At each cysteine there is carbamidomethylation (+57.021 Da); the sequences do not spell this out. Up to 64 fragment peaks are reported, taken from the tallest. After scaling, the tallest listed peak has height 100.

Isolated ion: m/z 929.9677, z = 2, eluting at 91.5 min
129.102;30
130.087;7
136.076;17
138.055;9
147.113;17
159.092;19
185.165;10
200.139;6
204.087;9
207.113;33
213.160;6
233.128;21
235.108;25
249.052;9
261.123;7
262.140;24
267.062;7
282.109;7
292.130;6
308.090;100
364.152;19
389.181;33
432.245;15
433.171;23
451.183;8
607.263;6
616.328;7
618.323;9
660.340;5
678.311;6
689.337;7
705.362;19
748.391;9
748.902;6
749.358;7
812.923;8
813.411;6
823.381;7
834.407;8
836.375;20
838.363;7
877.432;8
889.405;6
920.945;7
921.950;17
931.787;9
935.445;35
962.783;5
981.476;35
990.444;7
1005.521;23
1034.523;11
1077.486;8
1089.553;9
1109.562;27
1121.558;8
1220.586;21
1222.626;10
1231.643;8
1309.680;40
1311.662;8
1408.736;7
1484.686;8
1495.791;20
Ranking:
- SFESVSLKFESWGLDK: 99%
PTMs: none | Monoisotopic mass: 1857.9149 Da | Mass error: +3.2 ppm | Cleavages seen: 14 of 15
Fragment ions: 129.102 -> y1-H2O, 130.087 -> y1-NH3, 147.113 -> y1, 159.092 -> imm W, 207.113 -> a2, 235.108 -> b2, 262.140 -> y2, 364.152 -> b3, 432.245 -> y4, 433.171 -> b4-H2O, 451.183 -> b4, 618.323 -> y5, 705.362 -> y6, 748.391 -> y13++, 812.923 -> y14++, 834.407 -> y7, 877.432 -> y15-H2O++, 920.945 -> parent-H2O++, 981.476 -> y8, 1109.562 -> y9, 1222.626 -> y10, 1309.680 -> y11, 1408.736 -> y12, 1484.686 -> b13, 1495.791 -> y13

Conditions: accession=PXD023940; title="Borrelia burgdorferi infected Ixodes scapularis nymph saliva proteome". Experimental condition: organism: Ixodes scapularis; material: saliva. The protein sample was treated with trypsin for digestion. MS used: Q Exactive.